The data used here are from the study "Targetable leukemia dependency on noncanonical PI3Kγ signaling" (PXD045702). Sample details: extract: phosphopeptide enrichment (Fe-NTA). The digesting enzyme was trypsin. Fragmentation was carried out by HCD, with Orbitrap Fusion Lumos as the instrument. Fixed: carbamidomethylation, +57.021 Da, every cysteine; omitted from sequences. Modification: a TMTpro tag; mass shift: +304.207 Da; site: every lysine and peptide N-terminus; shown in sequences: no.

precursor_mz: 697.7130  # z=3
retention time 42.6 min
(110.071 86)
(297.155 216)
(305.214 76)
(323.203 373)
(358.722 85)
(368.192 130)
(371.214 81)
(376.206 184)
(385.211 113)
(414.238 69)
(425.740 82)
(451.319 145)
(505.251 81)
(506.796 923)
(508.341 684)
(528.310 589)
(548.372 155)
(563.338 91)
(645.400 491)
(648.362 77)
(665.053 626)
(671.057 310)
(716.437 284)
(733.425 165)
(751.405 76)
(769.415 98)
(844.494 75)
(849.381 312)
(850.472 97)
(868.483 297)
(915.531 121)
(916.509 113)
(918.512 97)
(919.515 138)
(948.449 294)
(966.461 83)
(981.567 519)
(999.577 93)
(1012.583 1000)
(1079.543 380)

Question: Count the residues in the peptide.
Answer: Peptide length = 15 residues.

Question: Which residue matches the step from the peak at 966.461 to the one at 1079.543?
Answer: Gap of 113.082 observed, consistent with residue mass 113.084 for leucine or isoleucine (L/I).

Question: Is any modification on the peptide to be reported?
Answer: Yes - phosphorylation on S3.

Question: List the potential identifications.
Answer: PGS[Phospho]PGSVIPAQAHGK
Confidence in the match: high, 99%

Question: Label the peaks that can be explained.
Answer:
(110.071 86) immonium H
(297.155 216) PAQ internal
(305.214 76) cleaved tag
(323.203 373) y3(2+)
(358.722 85) y4(2+)
(368.192 130) PAQA internal
(371.214 81) ?
(376.206 184) ?
(385.211 113) ?
(414.238 69) y5-17(2+)
(425.740 82) ?
(451.319 145) y1
(505.251 81) PAQAH internal
(506.796 923) y7(2+)
(508.341 684) y2
(528.310 589) b3-98
(548.372 155) ?
(563.338 91) y8(2+)
(645.400 491) y3
(648.362 77) ?
(665.053 626) prec-98(3+)
(671.057 310) ?
(716.437 284) y4
(733.425 165) y12(2+)
(751.405 76) ?
(769.415 98) b6-98
(844.494 75) y5
(849.381 312) b6-18
(850.472 97) ?
(868.483 297) b7-98
(915.531 121) y6
(916.509 113) ?
(918.512 97) ?
(919.515 138) ?
(948.449 294) b7-18
(966.461 83) b7
(981.567 519) b8-98
(999.577 93) ?
(1012.583 1000) y7
(1079.543 380) b8